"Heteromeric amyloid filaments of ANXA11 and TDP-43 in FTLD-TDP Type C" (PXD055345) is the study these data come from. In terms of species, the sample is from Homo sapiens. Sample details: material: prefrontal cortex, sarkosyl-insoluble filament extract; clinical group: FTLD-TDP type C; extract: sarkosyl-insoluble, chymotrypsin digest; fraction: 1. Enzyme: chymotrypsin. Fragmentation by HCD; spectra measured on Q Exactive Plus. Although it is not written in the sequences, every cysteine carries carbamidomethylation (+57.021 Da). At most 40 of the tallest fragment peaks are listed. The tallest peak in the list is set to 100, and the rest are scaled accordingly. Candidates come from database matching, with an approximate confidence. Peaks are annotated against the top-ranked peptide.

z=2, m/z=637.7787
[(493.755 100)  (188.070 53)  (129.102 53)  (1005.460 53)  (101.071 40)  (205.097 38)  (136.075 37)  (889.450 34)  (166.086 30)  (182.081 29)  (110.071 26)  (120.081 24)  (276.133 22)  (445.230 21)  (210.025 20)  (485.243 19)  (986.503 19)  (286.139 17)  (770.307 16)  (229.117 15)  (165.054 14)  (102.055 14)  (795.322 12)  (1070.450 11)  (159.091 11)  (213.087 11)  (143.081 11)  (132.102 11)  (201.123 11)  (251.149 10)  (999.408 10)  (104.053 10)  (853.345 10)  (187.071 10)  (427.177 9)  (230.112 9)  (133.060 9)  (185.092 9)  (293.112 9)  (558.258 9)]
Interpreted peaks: immonium Q at 101.071, immonium E at 102.055, immonium H at 110.071, immonium W at 159.091, y1+ at 205.097, b2+ at 251.149, y2+ at 276.133, b7-H2O++ at 427.177, b6+ at 770.307, b7-H2O+ at 853.345, b8+ at 999.408, b9+ at 1070.450
Candidate: HLECTETQAW
P(correct): 90%
Calculated monoisotopic mass: 1273.5397 Da
Mass error: +2.4 ppm
Matched intensity: 25%
Bond coverage: 4 of 9
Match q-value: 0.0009
Protein: Spectrin beta chain, non-erythrocytic 2 (SPTBN2, O15020)
Precursor neutral mass: 1273.543 Da
Residues whose order the peaks leave open: H1-L2, E3-E6, T7-Q8